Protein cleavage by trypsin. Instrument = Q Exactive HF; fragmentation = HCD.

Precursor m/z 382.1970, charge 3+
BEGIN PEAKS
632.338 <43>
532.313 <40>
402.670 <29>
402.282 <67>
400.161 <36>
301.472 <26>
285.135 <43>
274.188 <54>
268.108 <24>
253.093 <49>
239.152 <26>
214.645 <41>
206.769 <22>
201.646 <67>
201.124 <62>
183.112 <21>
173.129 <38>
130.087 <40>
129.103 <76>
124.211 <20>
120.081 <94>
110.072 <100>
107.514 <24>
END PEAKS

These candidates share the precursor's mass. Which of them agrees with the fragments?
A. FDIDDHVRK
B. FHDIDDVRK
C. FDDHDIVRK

B, peptide FHDIDDVRK.

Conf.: 0.95
Fragment annotation:
mz,ion
110.07,H immonium
120.08,F immonium
129.10,y_1-H2O
201.65,y_3²⁺
402.28,y_3
253.09,int(HD)
285.14,b_2
632.34,y_5
130.09,y_1-NH3
400.16,b_3